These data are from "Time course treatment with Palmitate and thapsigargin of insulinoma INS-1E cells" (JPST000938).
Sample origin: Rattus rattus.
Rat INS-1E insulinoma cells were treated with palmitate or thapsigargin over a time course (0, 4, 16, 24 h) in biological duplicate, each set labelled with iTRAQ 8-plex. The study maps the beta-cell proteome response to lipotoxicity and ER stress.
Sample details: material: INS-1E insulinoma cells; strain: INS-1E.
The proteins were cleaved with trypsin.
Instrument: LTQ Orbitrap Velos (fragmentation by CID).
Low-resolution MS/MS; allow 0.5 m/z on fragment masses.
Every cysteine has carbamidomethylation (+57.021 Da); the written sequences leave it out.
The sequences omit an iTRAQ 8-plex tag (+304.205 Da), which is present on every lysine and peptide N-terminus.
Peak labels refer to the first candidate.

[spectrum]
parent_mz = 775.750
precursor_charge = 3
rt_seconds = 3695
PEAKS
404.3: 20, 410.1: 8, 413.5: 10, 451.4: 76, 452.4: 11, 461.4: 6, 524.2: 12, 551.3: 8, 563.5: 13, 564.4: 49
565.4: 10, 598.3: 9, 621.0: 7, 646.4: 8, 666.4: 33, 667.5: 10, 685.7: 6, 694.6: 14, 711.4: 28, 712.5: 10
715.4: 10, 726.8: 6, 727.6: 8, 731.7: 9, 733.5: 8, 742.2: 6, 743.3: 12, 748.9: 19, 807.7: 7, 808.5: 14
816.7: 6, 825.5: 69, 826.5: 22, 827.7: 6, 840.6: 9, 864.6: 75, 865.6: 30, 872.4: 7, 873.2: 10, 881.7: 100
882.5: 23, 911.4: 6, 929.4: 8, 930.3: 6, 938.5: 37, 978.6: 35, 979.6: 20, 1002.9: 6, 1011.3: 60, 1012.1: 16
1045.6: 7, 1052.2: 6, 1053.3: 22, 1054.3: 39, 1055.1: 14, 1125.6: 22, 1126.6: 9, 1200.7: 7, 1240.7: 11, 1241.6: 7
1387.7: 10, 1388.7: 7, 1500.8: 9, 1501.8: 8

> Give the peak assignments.
m/z 451.4: y1
m/z 564.4: y2
m/z 711.4: y3
m/z 825.5: y4
m/z 413.5: y4 2+
m/z 1200.7: y7
m/z 731.7: y9 2+
m/z 404.3: b1
m/z 551.3: b2
m/z 666.4: b3
m/z 864.6: b5
m/z 978.6: b6
m/z 1125.6: b7
m/z 563.5: b7 2+
m/z 1240.7: b8
m/z 621.0: b8 2+
m/z 1387.7: b9
m/z 694.6: b9 2+
m/z 1500.8: b10
m/z 881.7: b12 2+
m/z 872.4: b12-H2O 2+
m/z 452.4: y1 M+1
m/z 565.4: y2 M+1
m/z 667.5: b3 M+1
m/z 712.5: y3 M+1
m/z 826.5: y4 M+1
m/z 865.6: b5 M+1
m/z 979.6: b6 M+1
m/z 1126.6: b7 M+1
m/z 1241.6: b8 M+1
m/z 1388.7: b9 M+1
m/z 1501.8: b10 M+1

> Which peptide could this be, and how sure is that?
- VFDVVNFDM(+15.99)INM(+15.99)LK, probability 0.99

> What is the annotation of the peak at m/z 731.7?
For m/z 731.7, the assignment is y9 2+: the last 9 residues (NFDMINMLK), charge 2+.

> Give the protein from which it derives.
Peptidylprolyl isomerase domain and WD repeat-containing protein 1 (Ppwd1, A6I5F6, Rattus norvegicus), residues 159 to 172.